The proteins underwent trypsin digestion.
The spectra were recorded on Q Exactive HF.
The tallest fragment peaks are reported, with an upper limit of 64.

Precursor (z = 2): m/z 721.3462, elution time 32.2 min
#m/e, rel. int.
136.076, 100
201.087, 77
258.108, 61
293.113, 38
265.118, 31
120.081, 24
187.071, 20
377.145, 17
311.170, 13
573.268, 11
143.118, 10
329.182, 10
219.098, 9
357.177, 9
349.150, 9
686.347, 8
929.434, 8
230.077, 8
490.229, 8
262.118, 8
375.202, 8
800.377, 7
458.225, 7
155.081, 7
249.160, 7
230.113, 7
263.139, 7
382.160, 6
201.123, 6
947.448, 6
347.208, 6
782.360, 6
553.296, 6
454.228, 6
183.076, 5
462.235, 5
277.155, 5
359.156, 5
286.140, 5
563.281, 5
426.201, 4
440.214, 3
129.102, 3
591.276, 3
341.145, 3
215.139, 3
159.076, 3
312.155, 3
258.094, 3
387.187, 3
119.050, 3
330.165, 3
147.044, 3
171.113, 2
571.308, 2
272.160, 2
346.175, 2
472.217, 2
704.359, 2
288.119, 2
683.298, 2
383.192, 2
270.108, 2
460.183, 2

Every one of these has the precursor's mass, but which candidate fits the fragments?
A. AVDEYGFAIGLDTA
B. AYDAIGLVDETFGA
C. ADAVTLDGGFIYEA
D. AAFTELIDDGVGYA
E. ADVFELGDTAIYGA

Answer: C
b and y ions with a match: 2 for A, 2 for B, 9 for C, 0 for D and 2 for E.

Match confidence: 99%
Ion assignments: 219.098 is y2; 382.160 is y3; 187.071 is b2; 258.108 is b3; 357.177 is b4; 458.225 is b5; 571.308 is b6; 800.377 is b9; 947.448 is b10; 201.087 is y2-H2O; 440.214 is b5-H2O; 553.296 is b6-H2O; 929.434 is b10-H2O; 159.076 is a2; 230.113 is a3; 329.182 is a4; 143.118 is internal AV-CO; 171.113 is internal AV; 201.123 is internal VT; 215.139 is internal TL; 230.077 is internal DGG; 249.160 is internal IY-CO; 262.118 is internal GGF; 265.118 is internal YE-CO; 272.160 is internal AVT; 277.155 is internal IY; 286.140 is internal DAV; 293.113 is internal YE; 312.155 is internal TLD-H2O; 330.165 is internal TLD; 375.202 is internal GGFI; 377.145 is internal DGGF; 387.187 is internal DAVT; 120.081 is imm(F); 136.076 is imm(Y)